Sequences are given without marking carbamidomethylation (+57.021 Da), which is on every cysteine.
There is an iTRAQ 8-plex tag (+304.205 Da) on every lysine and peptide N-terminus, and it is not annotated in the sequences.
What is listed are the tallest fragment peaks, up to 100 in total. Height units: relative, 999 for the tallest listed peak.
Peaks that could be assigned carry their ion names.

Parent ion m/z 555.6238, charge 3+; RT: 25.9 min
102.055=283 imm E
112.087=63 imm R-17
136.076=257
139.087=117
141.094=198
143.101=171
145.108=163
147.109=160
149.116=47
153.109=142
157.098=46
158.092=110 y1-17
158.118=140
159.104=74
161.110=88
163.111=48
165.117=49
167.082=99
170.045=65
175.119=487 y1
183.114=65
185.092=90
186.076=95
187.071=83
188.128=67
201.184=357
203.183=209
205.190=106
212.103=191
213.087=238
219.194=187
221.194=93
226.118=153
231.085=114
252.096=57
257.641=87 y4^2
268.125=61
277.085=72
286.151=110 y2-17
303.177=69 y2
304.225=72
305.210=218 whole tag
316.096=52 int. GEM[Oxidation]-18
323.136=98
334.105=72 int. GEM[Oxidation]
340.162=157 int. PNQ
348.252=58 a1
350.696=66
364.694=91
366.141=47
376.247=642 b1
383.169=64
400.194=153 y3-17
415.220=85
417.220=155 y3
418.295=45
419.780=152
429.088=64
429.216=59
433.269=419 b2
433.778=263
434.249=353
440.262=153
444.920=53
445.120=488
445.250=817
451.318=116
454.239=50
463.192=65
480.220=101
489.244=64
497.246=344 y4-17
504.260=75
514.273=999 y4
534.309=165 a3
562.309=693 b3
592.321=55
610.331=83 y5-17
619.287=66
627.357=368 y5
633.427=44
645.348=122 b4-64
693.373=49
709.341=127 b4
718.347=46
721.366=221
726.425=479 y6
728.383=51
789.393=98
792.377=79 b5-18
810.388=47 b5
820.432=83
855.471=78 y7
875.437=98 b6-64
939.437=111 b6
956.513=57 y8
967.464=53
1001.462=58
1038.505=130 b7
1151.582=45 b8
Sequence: AGEM[Oxidation]TEVLPNQR (99%)
Modified residues: oxidation on M4
Formula: C62[13C]7H117N20[15N]O24S
Share of listed intensity explained: 46%
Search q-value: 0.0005

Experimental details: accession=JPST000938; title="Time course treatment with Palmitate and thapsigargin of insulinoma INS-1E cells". Species: Rattus rattus. Sample conditions: material: INS-1E insulinoma cells; strain: INS-1E. Protease for the digest: trypsin. MS/MS on LTQ Orbitrap Velos, fragmentation by HCD.